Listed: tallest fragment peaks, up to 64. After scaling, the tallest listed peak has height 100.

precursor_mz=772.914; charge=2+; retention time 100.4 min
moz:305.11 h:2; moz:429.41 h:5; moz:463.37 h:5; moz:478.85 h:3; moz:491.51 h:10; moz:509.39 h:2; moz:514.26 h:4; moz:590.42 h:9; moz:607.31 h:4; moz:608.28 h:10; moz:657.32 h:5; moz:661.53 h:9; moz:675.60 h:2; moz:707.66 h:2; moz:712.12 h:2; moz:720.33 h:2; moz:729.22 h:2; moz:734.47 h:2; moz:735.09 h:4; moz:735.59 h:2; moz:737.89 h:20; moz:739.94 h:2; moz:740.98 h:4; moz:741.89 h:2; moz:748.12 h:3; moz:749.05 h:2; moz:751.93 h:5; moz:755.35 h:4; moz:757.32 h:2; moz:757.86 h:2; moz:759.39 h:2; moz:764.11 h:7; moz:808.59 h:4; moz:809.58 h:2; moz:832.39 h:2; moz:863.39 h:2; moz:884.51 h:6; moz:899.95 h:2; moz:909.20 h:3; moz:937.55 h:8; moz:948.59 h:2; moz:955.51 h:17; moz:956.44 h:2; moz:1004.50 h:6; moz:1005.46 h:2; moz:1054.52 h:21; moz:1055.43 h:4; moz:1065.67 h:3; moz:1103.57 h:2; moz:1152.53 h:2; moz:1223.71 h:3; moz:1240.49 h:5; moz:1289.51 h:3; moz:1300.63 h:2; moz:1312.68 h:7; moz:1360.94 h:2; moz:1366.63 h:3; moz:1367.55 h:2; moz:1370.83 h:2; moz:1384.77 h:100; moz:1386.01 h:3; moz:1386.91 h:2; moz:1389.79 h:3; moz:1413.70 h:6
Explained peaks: y5 at 608.28 | y7 +FE at 884.51 | y8 +A at 955.51 | y9 +V at 1054.52 | b1 +[TMTpro]-W at 491.51 | b2 +V at 590.42 | b3 +A at 661.53 | b4 +F at 808.59 | b6 +EQ at 1065.67 | b8 +SA at 1223.71 | b9 +F at 1370.83 | y6-NH3 at 720.33 | parent-H2O++ at 764.11 | b4 iso1 at 809.58 | y8 iso1 at 956.44 | y9 iso1 at 1055.43
Peptide candidates:
* [TMTpro]-WVAFEQSAFR | confident, 99%
Mods: a TMTpro tag on the N-terminus
Molecular formula: C67[13C]7H106N16[15N]2O18
Calculated mass: 1543.8108 Da
Matched intensity: 30%
Backbone bonds with an ion: 8 of 9
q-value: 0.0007
Neutral mass: 1543.813 Da
Peptide ends: one end was not made by the enzyme

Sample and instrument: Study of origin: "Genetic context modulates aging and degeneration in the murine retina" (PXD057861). Origin (species): Mus musculus. Recorded for this sample: material: retina; mixed conditions: nine mouse strains at 4, 12 and 18 months, both sexes, plus pooled carrier channel. Digestion was done with trypsin. Spectra were acquired by CID fragmentation; the instrument was Orbitrap Eclipse. Low-resolution MS/MS; allow 0.5 m/z on fragment masses.